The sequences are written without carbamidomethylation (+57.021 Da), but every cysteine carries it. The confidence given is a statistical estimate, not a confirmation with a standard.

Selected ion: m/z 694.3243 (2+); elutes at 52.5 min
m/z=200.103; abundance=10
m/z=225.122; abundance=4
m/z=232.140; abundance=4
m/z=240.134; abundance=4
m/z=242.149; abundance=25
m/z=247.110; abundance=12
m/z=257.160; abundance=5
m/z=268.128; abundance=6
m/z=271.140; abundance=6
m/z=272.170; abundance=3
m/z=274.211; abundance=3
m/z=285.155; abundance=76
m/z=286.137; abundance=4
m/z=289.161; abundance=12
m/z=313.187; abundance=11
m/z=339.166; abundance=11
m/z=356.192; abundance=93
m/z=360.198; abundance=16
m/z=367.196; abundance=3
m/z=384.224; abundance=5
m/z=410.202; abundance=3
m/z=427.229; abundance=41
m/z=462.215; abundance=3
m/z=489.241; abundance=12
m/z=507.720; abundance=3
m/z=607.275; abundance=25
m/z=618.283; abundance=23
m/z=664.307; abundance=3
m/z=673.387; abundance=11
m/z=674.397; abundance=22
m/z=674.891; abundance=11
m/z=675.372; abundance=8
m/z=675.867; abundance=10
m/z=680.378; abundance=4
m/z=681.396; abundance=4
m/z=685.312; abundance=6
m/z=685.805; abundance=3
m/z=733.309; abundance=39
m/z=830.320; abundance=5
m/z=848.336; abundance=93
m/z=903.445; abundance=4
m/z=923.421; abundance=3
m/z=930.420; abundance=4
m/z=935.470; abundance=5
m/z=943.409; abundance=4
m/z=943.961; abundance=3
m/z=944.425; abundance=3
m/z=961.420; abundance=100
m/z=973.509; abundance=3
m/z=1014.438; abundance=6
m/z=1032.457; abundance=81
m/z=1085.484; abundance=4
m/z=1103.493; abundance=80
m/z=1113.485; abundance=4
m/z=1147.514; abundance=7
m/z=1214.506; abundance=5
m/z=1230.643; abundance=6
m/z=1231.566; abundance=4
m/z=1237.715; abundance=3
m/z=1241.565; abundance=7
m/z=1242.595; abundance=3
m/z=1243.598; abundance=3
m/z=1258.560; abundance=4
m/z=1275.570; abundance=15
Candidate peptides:
1. (+43.01)-LQAALDDEEAGGR [99%]
Intensity explained: 76%
Protein: Heterogeneous nuclear ribonucleoprotein U (HNRNPU, Q00839)
Taxon: Homo sapiens
Neutral mass: 1386.634 Da
Stretches of unproven order: L1-Q2, G12-R13
Peak identities:
  232.140 y2
  289.161 y3
  360.198 y4
  489.241 y5
  618.283 y6
  733.309 y7
  848.336 y8
  961.420 y9
  1032.457 y10
  1103.493 y11
  285.155 b2
  356.192 b3
  427.229 b4
  830.320 y8-H2O
  943.409 y9-H2O
  1014.438 y10-H2O
  1085.484 y11-H2O
  607.275 y12-H2O++
  268.128 b2-NH3
  339.166 b3-NH3
  410.202 b4-NH3
  257.160 a2
  685.805 parent-NH3++
  200.103 internal QA
  271.140 internal QAA
  384.224 internal QAAL

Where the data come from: The sample is from Homo sapiens. Sample conditions: strain: BT-474; material: cultured breast cancer cells; extract: full proteome, hydrophilic strong anion exchange fractionation; fraction: 17. Digestion enzyme: trypsin. The data were collected using HCD fragmentation.